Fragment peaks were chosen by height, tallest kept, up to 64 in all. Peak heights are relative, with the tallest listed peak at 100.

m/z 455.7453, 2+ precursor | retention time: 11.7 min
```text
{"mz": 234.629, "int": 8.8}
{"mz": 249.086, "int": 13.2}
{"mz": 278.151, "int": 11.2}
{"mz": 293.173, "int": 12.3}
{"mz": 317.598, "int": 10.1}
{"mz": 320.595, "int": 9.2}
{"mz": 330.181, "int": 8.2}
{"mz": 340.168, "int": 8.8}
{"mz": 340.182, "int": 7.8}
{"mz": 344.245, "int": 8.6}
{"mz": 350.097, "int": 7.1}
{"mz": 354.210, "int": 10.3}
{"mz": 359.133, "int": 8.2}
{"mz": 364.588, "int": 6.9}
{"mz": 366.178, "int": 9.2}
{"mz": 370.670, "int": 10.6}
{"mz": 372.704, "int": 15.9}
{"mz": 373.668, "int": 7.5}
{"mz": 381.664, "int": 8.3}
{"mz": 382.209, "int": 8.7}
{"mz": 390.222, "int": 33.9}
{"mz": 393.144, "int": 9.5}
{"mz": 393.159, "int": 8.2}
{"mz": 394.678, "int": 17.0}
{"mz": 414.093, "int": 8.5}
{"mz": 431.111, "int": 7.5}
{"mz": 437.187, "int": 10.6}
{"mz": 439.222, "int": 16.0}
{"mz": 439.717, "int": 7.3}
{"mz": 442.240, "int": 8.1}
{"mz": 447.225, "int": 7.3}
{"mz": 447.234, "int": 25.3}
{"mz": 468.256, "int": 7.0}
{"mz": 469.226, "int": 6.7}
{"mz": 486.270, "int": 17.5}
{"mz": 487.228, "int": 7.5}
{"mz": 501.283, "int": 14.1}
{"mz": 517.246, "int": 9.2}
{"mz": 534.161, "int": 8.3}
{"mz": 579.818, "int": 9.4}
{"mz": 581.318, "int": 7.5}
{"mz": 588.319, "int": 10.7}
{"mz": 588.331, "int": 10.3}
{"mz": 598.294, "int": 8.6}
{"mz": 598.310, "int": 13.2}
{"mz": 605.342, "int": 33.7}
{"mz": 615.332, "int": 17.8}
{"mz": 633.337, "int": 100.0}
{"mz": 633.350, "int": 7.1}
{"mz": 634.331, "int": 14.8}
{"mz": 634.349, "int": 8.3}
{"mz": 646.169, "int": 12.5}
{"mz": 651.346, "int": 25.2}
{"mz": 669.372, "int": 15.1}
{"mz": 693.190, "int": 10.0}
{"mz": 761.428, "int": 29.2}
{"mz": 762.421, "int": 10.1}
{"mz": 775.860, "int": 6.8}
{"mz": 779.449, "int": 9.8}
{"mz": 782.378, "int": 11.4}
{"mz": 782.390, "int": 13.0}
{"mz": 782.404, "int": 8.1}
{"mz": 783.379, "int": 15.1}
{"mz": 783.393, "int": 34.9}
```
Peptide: KGVNSFKM (probable)
Modified residues: none
Intensity explained: 33%
Backbone bonds with an ion: 4 of 7
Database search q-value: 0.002
Protein's organism: Mus musculus
Order not shown by the fragments: G2-S5
Marked peaks:
ion	m/z
b6	633.337
a6	605.342
b7	761.428
precursor-NH3²⁺	447.234
b6-H2O	615.332
b5	486.270
b7-NH3²⁺	372.704
y7	782.390
y2	278.151
b5-H2O²⁺	234.629
b4-NH3	382.209
b5-H2O	468.256

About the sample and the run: The sample under study is from Mus musculus. Sample conditions: material: plasma; extract: endogenous peptide extract. The peptides were measured without protease digestion. Run on timsTOF HT.